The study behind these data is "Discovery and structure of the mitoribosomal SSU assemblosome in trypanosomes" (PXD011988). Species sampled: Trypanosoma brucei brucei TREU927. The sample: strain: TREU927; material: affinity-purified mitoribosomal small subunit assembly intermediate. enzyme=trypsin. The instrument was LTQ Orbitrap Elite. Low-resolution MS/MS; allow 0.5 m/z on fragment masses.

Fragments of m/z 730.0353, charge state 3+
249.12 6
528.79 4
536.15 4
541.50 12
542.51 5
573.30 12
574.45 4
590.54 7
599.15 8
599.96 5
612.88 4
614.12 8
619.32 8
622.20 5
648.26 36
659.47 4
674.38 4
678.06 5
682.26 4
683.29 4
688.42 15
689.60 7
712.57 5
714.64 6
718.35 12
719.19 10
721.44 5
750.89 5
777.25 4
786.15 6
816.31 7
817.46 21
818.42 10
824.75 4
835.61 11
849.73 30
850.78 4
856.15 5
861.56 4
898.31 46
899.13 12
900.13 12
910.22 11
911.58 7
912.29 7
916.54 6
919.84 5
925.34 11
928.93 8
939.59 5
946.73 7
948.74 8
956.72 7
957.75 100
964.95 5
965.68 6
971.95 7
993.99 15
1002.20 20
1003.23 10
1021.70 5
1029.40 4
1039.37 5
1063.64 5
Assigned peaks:
y5: 541.50
y6: 688.42
y7: 817.46
b13 2+: 750.89
b17 2+: 964.95
b2-H2O: 249.12
y5 isotope: 542.51
y6 isotope: 689.60
y7 isotope: 818.42
Likeliest peptide: EHFLSLSNGEQEEFPLALK 90%
PTMs: none; Molecular formula: C99H150N24O32; Theoretical neutral mass: 2187.0848 Da; Matched intensity: 13%; Bonds covered: 4 of 18; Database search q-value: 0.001; Source protein: Uncharacterized protein (Tb10.70.6170, Q38C69); Protein positions: 40-58